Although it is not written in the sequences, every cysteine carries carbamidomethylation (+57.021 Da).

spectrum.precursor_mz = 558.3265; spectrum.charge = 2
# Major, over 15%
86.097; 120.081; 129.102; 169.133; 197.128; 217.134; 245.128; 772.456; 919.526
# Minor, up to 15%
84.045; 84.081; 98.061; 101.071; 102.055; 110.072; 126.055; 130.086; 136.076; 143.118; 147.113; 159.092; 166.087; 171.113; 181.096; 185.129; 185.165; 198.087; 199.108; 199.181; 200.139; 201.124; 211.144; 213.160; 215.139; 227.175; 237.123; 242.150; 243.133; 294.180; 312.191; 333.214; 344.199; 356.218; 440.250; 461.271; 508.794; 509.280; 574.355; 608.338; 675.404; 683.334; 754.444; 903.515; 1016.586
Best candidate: VPFPTIQSVK (0.99)
Chemical formula: C53H86N12O14; Intensity explained: 85%; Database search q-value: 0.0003; Protein match: Carboxypeptidase A1 (Cpa1, Q7TPZ8); Protein positions: 67-76; Species: Mus musculus; Neutral mass: 1114.638 Da
Marked peaks: y7+ 772.46, int(PF-CO) 217.13, immonium F 120.08, immonium L/I 86.10, b2+ 197.13, y1-H2O+ 129.10, a2+ 169.13, y8+ 919.53, int(PF) 245.13, y1+ 147.11, y6+ 675.40, immonium K-NH3 84.08, y4+ 461.27, y1-NH3+ 130.09, y9+ 1016.59, int(PTIQ) 440.25, y9++ 508.79, y5+ 574.36, b3+ 344.20, y3+ 333.21, immonium Q-NH3 84.05, int(PT) 199.11, int(TI) 215.14, y7-H2O+ 754.44, int(PTI-H2O) 294.18, int(PT-CO) 171.11, immonium Q 101.07, int(PTI) 312.19, int(PT-H2O) 181.10, int(IQ) 242.15

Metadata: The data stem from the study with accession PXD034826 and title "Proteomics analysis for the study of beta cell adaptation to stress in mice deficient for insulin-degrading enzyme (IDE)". Taxon: Mus musculus. The sample: strain: NOD; material: pancreatic islets. Protease for the digest: trypsin. The instrument used was timsTOF. Processing: isotope clusters collapsed and converted to charge 1; other peaks left as measured.